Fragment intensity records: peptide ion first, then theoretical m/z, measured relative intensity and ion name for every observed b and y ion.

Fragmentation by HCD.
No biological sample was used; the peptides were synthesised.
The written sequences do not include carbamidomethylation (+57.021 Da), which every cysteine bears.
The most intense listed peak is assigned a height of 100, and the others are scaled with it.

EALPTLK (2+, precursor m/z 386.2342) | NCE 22
147.113,3 <y1+>
201.087,4 <b2+>
229.652,20 <y4++>
260.197,4 <y2+>
286.194,8 <y5++>
361.245,11 <y3+>
458.297,100 <y4+>
571.381,11 <y5+>
642.419,2 <y6+>

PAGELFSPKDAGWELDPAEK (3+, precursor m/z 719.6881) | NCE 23
169.097,40 <b2+>
355.161,20 <b4+>
444.245,60 <y4+>
771.875,20 <y14++>
845.410,40 <y15++>
857.410,60 <b16++>
901.952,40 <y16++>
994.984,100 <y18++>
1030.502,40 <y19++>

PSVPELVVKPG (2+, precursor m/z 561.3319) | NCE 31
173.092,85 <y2+>
185.092,56 <b2+>
284.160,42 <b3+>
301.187,25 <y3+>
381.213,2 <b4+>
400.255,9 <y4+>
419.755,41 <y8++>
469.289,8 <y9++>
499.324,6 <y5+>
510.256,4 <b5+>
612.408,7 <y6+>
623.340,7 <b6+>
722.408,14 <b7+>
741.451,5 <y7+>
821.477,11 <b8+>
838.503,100 <y8+>
937.572,9 <y9+>
949.572,6 <b9+>
1024.604,9 <y10+>

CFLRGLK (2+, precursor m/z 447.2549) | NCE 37
147.113,50 <y1+>
260.197,7 <y2+>
289.149,5 <b4++>
293.705,3 <y5++>
308.106,21 <b2+>
317.218,15 <y3+>
317.660,6 <b5++>
367.240,7 <y6++>
374.202,5 <b6++>
421.190,5 <b3+>
473.319,21 <y4+>
577.292,18 <b4+>
586.404,100 <y5+>
634.313,36 <b5+>
733.472,56 <y6+>
747.397,15 <b6+>

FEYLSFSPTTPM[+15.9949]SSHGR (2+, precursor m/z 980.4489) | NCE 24
232.140,6 <y2+>
277.118,18 <b2+>
369.199,6 <y3+>
440.182,36 <b3+>
543.753,6 <y10++>
553.266,12 <b4+>
587.269,3 <y11++>
640.298,12 <b5+>
660.804,3 <y12++>
704.320,12 <y13++>
760.862,12 <y14++>
787.366,45 <b6+>
842.393,24 <y15++>
874.398,12 <b7+>
888.399,9 <y8+>
971.451,21 <b8+>
989.447,3 <y9+>
1086.500,100 <y10+>
1173.546,58 <b10+>
1320.600,21 <y12+>
1407.632,27 <y13+>
1520.716,3 <y14+>

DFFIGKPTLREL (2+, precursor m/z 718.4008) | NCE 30
263.103,77 <b2+>
364.719,2 <y6++>
410.171,88 <b3+>
428.766,3 <y7++>
457.277,7 <y8++>
513.819,20 <y9++>
523.255,7 <b4+>
580.277,3 <b5+>
587.353,32 <y10++>
588.332,3 <b10++>
631.377,2 <y5+>
660.887,13 <y11++>
728.430,100 <y6+>
856.525,13 <y7+>
913.547,97 <y8+>
1026.631,27 <y9+>
1173.699,8 <y10+>

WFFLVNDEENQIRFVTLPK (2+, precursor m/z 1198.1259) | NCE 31
147.113,9 <y1+>
244.166,100 <y2+>
334.155,57 <b2+>
357.250,17 <y3+>
458.297,17 <y4+>
481.223,49 <b3+>
594.307,17 <b4+>
693.376,11 <b5+>
704.434,6 <y6+>
851.942,6 <y14++>
860.535,14 <y7+>
958.018,9 <y16++>
1031.552,11 <y17++>
1215.721,6 <y10+>
1344.763,6 <y11+>
1473.806,6 <y12+>
1702.876,9 <y14+>

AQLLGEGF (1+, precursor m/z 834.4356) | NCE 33
166.086,7 <y1+>
200.103,100 <b2+>
223.108,11 <y2+>
313.187,91 <b3+>
352.150,4 <y3+>
409.172,4 <y4+>
426.271,3 <b4+>
483.293,5 <b5+>
522.256,10 <y5+>
612.335,5 <b6+>
635.340,3 <y6+>

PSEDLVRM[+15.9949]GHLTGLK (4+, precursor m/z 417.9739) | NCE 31
147.113,84 <y1+>
185.092,23 <b2+>
260.197,16 <y2+>
266.179,5 <y5++>
314.135,7 <b3+>
317.218,47 <y3+>
334.708,7 <y6++>
363.219,4 <y7++>
380.182,19 <b10+++>
399.211,10 <b7++>
414.245,12 <y11+++>
417.877,4 <b11+++>
418.266,100 <y4+>
429.162,27 <b4+>
436.737,3 <y8++>
451.559,10 <b12+++>
452.587,5 <y12+++>
470.566,22 <b13+++>
495.601,5 <y13+++>
501.240,8 <b9++>
508.261,8 <b14+++>
514.787,15 <y9++>
524.612,45 <y14+++>
531.350,45 <y5+>
542.246,10 <b5+>
564.321,18 <y10++>
569.769,48 <b10++>
620.863,21 <y11++>
626.311,4 <b11++>
641.314,4 <b6+>
678.377,88 <y12++>
705.346,14 <b13++>
725.430,7 <y7+>
742.898,15 <y13++>
797.415,7 <b7+>
872.466,3 <y8+>
1001.472,5 <b9+>

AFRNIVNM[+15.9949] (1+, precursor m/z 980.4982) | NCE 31
166.053,11 <y1+>
280.096,14 <y2+>
375.214,63 <b3+>
489.257,19 <b4+>
602.341,19 <b5+>
701.409,21 <b6+>
815.452,100 <b7+>

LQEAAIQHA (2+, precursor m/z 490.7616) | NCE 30
227.114,59 <y2+>
242.150,86 <b2+>
270.150,2 <y5++>
305.669,3 <y6++>
355.172,28 <y3+>
371.193,16 <b3+>
434.220,7 <y8++>
442.230,4 <b4+>
446.238,1 <b8++>
468.257,28 <y4+>
513.267,8 <b5+>
539.294,29 <y5+>
610.331,42 <y6+>
739.373,100 <y7+>
867.432,6 <y8+>

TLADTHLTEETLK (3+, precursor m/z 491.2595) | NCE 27
147.113,4 <y1+>
215.139,12 <b2+>
260.197,2 <y2+>
361.245,2 <y3+>
485.764,8 <y8++>
490.287,2 <y4+>
536.288,17 <y9++>
593.801,8 <y10++>
619.330,2 <y5+>
629.320,100 <y11++>
639.310,1 <b6+>
685.862,15 <y12++>
720.377,9 <y6+>
833.461,8 <y7+>
970.520,2 <y8+>
1111.527,1 <b10+>

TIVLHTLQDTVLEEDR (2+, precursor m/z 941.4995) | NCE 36
175.119,44 <y1+>
215.139,100 <b2+>
290.146,21 <y2+>
314.207,65 <b3+>
419.188,17 <y3+>
427.292,7 <b4+>
548.231,7 <y4+>
564.350,12 <b5+>
661.315,13 <y5+>
665.398,9 <b6+>
728.357,19 <y12++>
760.384,8 <y6+>
784.899,2 <y13++>
861.431,54 <y7+>
976.458,30 <y8+>
1021.568,3 <b9+>
1104.517,37 <y9+>
1217.601,51 <y10+>
1318.649,72 <y11+>
1455.707,32 <y12+>
1568.792,9 <y13+>

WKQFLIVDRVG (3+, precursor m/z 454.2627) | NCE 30
273.156,6 <y5++>
315.182,4 <b2+>
331.209,14 <y3+>
352.200,2 <b5++>
443.240,3 <b3+>
446.236,34 <y4+>
545.304,100 <y5+>
587.851,1 <y10++>
590.309,10 <b4+>
658.388,52 <y6+>
703.393,15 <b5+>
771.472,3 <y7+>
816.477,3 <b6+>
918.541,1 <y8+>